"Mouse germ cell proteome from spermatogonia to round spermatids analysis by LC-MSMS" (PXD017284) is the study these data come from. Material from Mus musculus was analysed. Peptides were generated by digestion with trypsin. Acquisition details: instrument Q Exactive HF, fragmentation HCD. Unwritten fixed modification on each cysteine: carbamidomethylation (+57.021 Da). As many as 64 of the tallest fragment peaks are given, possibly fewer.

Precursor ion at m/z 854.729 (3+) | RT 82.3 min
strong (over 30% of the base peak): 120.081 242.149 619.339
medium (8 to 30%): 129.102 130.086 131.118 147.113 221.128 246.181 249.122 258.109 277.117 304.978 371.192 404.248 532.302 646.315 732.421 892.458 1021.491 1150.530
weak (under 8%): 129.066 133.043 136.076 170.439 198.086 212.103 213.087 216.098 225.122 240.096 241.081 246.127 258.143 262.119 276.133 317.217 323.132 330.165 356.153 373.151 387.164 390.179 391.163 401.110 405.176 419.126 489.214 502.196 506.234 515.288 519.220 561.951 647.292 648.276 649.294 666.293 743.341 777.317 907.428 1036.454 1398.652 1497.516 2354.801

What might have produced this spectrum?
LQEFQNFEQTFEECISQSAVK, 99%

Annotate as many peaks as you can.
{"imm. F": 120.081, "y1-H2O": 129.102, "y1-NH3": 130.086, "imm. C(cam)": 133.043, "y1": 147.113, "internal SQ-H2O": 198.086, "internal SQ": 216.098, "internal TF-CO": 221.128, "b2-NH3": 225.122, "internal QE-H2O": 240.096, "b2": 242.149, "y2": 246.181, "internal TF": 249.122, "internal QE": 258.109, "y5-NH3^2+": 258.143, "internal NF": 262.119, "internal FQ": 276.133, "internal EF": 277.117, "y3": 317.217, "b3": 371.192, "internal NFE-H2O": 373.151, "internal QEF-H2O": 387.164, "internal FQN": 390.179, "internal NFE": 391.163, "y4": 404.248, "internal QEF": 405.176, "internal CISQ": 489.214, "internal EFQN": 519.220, "y5": 532.302, "y6": 619.339, "b5": 646.315, "y7": 732.421, "b6-NH3": 743.341, "y8": 892.458, "b7": 907.428, "y9": 1021.491, "y10": 1150.530, "y12": 1398.652}

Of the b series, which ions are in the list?
b2, b3, b5 and b7.

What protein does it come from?
Mitofusin-1 (Mfn1, Q811U4), residues 314 to 334.

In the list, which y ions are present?
y1, y2, y3, y4, y5, y6, y7, y8, y9, y10 and y12.